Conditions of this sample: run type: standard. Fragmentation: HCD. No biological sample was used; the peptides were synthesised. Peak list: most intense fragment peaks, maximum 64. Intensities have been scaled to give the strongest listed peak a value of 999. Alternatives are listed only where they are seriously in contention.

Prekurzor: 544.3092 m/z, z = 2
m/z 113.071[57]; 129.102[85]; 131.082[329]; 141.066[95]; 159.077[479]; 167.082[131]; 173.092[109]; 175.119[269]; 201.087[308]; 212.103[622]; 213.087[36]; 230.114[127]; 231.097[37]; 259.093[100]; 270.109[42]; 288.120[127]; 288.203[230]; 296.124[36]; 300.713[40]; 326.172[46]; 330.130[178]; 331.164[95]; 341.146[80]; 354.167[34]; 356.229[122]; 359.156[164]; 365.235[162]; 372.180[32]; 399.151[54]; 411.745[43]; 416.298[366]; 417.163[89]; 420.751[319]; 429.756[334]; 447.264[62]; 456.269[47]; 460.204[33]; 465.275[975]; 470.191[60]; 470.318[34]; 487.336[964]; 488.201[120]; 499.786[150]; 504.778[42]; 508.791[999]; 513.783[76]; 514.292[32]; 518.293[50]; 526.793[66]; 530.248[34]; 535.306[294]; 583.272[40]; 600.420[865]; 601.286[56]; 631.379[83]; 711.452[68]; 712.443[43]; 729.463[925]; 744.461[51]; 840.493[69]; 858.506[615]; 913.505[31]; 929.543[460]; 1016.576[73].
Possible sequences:
1. ASAEELAKLR [almost certain, 99%]
Formula: C46H82N14O16; Precursor mass error: +0.5 ppm; Bond coverage: 9 of 9; Measured neutral mass: 1086.604 Da; Order not shown by the fragments: none
Peak assignments:
131.082 a2
141.066 b2-H2O
159.077 b2
173.092 internal-AE-CO
175.119 y1
201.087 internal-AE
212.103 b3-H2O
230.114 b3
231.097 internal-EE-CO
259.093 internal-EE
270.109 internal-SAE-H2O
288.120 internal-SAE
288.203 y2
300.713 y5²⁺
330.130 internal-AEE
331.164 a4
341.146 b4-H2O
354.167 internal-EEL-H2O
356.229 y6-H2O²⁺
359.156 b4
365.235 y6²⁺
372.180 internal-EEL
416.298 y3
417.163 internal-SAEE
420.751 y7-H2O²⁺
429.756 y7²⁺
456.269 y8-H2O²⁺
460.204 a5
465.275 y8²⁺
470.191 b5-H2O
487.336 y4
488.201 b5
499.786 y9-H2O²⁺
508.791 y9²⁺
535.306 parent-H2O²⁺
583.272 b6-H2O
600.420 y5
601.286 b6
711.452 y6-H2O
729.463 y6
840.493 y7-H2O
858.506 y7
913.505 b9
929.543 y8
1016.576 y9